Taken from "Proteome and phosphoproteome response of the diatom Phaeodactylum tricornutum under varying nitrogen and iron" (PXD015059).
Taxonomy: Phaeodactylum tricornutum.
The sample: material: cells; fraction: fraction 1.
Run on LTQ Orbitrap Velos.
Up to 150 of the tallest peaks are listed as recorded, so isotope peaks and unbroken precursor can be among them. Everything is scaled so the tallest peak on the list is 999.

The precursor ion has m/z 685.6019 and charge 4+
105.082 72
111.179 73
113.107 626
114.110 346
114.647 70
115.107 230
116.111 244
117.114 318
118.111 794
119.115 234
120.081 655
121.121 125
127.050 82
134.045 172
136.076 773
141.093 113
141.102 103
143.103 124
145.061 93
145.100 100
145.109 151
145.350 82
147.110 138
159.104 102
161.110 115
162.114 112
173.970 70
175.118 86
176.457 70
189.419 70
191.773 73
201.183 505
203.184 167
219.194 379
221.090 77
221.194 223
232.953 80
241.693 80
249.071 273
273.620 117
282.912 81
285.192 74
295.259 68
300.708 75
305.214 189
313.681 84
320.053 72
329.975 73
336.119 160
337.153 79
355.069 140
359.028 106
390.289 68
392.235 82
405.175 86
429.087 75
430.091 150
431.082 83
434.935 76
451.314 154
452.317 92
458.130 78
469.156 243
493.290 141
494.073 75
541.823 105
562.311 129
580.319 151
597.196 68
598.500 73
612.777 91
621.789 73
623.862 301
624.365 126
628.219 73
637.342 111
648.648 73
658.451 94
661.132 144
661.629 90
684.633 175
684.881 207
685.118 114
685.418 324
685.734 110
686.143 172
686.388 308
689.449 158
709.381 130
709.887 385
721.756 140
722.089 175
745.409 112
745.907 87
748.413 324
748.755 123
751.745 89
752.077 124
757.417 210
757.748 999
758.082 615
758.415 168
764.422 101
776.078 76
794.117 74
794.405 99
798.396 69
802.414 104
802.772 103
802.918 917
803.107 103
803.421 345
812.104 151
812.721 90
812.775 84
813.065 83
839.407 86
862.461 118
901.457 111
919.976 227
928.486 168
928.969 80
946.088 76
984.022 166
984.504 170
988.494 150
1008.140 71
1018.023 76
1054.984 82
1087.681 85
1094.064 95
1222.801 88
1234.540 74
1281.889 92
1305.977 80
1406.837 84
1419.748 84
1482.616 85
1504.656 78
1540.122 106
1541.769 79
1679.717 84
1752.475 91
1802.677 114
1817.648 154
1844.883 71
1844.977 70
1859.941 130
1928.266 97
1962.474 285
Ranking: {"[+304.2054]-STSFSK[+304.2054]GDADFSK[+304.2054]YGDD": "99%"}
Modifications: an iTRAQ 8-plex tag on the N-terminus, an iTRAQ 8-plex tag on K6 and an iTRAQ 8-plex tag on K13
Mass error: -0.7 ppm
Matched intensity: 42%
Cleavages seen: 12 of 16
Stretches of unproven order: S1-T2, F4-K6, G7-D8
Assigned peaks:
* 113.107 = reporter
* 114.110 = reporter
* 115.107 = reporter
* 116.111 = reporter
* 117.114 = reporter
* 118.111 = reporter
* 119.115 = reporter
* 121.121 = reporter
* 134.045 = y1
* 136.076 = imm Y
* 249.071 = y2
* 305.214 = cleaved tag
* 336.119 = YGD internal
* 469.156 = y4
* 493.290 = b2
* 562.311 = b3-H2O
* 580.319 = b3
* 623.862 = b6++
* 624.365 = b6++ M+1
* 709.381 = b4-H2O
* 709.887 = b8++
* 745.409 = b9++
* 745.907 = b9++ M+1
* 757.748 = b13+++
* 758.082 = b13+++ M+1
* 758.415 = b13+++ M+2
* 794.405 = b10-NH3++
* 802.918 = b10++
* 803.421 = b10++ M+1
* 812.104 = b14+++
* 901.457 = y5
* 919.976 = b12++
* 988.494 = y6